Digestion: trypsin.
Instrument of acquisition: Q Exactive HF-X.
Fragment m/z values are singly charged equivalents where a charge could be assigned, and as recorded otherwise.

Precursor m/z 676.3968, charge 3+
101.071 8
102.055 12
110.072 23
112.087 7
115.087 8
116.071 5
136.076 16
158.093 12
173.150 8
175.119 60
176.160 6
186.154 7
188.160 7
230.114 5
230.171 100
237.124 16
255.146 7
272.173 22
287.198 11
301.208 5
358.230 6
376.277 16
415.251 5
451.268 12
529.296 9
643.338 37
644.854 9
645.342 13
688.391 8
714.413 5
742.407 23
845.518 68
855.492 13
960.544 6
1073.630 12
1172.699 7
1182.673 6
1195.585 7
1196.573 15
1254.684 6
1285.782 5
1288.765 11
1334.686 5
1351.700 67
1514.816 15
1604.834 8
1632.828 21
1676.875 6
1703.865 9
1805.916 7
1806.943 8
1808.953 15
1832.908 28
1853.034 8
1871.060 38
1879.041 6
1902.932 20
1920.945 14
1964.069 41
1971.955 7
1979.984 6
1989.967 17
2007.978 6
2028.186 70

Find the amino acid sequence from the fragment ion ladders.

Since the precursor at m/z 676.3968 has charge 3+, its neutral mass is 2026.169 Da.

y ions in order from the C-terminus, measured from water plus a proton (19.018):
y1 175.119: +156.101 = R
y ion 845.518: +670.399 = a gap, not read here
y ion 960.544: +115.026 = D
y ion 1073.630: +113.086 = L/I
y ion 1172.699: +99.069 = V
y ion 1285.782: +113.083 = L/I
MH+ exceeds the last y ion by 741.39, corresponding to a gap, not read here

The b ladder begins at 1.007 (a proton) and is read from the N-terminus:
b ion 358.230: +357.223 = a mass that would fit Q, or A + G, after taking off the terminal +229.16
b ion 415.251: +57.021 = G
b ion 529.296: +114.045 = N
b ion 643.338: +114.042 = N
b ion 742.407: +99.069 = V
b ion 855.492: +113.085 = L/I
b ion 1182.673: +327.181 = a gap, not read here

The steps fix <gap 357.223>GNNVLVLD<gap 670.399>R, where a mass stands for residues that they leave open. L = Leu or Ile.

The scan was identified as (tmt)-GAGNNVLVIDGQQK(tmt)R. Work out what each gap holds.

Gap 357.223 -> (tmt)-GA (357.222)
Gap 670.399 -> GQQK(tmt) (670.397)
Whole peptide: calculated 2026.169 Da, measured 2026.169.

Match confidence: 99%
Ions assigned:
* 175.119 = y_1 +R
* 845.518 = y_5
* 960.544 = y_6 +D
* 1073.630 = y_7 +I
* 1172.699 = y_8 +V
* 1285.782 = y_9 +L
* 358.230 = b_2 +(tmt)-GA
* 415.251 = b_3 +G
* 529.296 = b_4 +N
* 643.338 = b_5 +N
* 742.407 = b_6 +V
* 855.492 = b_7 +L
* 1182.673 = b_10 +VID
* 158.093 = y_1-NH3
* 714.413 = a_6
* 101.071 = Q immonium
* 112.087 = R-NH3 immonium
* 230.171 = cleaved tag